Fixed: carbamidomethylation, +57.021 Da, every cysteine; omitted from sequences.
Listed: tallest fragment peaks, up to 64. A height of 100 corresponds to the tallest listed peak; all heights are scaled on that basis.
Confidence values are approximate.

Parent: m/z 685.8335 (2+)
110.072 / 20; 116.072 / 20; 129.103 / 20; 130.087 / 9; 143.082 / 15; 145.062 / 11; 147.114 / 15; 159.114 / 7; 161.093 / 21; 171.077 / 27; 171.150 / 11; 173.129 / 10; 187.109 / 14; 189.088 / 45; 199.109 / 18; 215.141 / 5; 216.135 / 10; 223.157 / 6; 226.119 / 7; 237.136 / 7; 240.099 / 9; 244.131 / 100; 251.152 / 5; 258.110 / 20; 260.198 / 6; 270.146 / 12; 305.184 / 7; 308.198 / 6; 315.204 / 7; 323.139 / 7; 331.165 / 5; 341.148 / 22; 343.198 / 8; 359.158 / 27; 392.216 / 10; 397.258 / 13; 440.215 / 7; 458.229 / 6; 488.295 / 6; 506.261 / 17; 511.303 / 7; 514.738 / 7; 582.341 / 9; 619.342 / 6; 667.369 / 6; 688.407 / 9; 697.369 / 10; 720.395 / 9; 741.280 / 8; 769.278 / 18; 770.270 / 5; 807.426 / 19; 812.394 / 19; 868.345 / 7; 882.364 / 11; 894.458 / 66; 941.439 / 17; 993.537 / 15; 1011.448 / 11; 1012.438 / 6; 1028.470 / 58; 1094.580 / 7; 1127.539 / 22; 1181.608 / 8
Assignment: SGVVSEDDANHIK
Chance of being right: 99%
Mods: none
Molecular formula: C56H91N17O23
Error: +3.7 ppm
Protein's organism: Candida albicans
Neutral mass: 1369.652 Da
Residues whose order the peaks leave open: S1-G2
Ions assigned: 110.07 imm. H, 129.10 y1-H2O, 130.09 y1-NH3, 145.06 b2, 147.11 y1, 216.14 a3, 226.12 b3-H2O, 244.13 b3, 260.20 y2, 315.20 a4, 343.20 b4, 397.26 y3, 511.30 y4, 514.74 y9^2, 582.34 y5, 697.37 y6, 812.39 y7, 941.44 y8, 1011.45 y9-NH3, 1028.47 y9, 1127.54 y10

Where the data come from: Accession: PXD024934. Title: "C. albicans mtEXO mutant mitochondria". The analysed material came from Candida albicans. Conditions of this sample: material: isolated mitochondria; extract: FASP trypsin digest. Digestion of the proteins employed trypsin. The fragmentation method was HCD, and the measurements were made on LTQ Orbitrap Elite.